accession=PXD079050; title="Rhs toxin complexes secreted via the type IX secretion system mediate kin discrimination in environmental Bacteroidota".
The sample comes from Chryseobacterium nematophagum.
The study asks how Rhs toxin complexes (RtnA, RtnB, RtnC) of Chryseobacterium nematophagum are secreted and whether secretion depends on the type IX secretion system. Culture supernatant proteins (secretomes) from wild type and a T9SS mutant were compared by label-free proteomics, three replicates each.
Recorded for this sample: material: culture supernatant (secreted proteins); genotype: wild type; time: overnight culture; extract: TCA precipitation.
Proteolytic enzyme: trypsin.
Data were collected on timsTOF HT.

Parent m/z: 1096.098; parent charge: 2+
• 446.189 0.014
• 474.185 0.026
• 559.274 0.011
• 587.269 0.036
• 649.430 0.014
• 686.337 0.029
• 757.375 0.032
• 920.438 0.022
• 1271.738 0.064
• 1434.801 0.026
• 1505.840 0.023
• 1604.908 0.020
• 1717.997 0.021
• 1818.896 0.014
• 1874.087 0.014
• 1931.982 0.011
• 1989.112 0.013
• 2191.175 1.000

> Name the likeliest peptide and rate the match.
SDDGVLVAYPNPAKDYLIIK
Assignment confidence: near certain

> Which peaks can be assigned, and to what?
446.19 -> a5, 474.19 -> b5, 559.27 -> a6, 587.27 -> b6, 649.43 -> y5, 686.34 -> b7, 757.38 -> b8, 920.44 -> b9, 1271.74 -> y11, 1434.80 -> y12, 1505.84 -> y13, 1604.91 -> y14, 1718.00 -> y15, 1818.90 -> b17, 1874.09 -> y17, 1931.98 -> b18, 1989.11 -> y18, 2191.18 -> precursor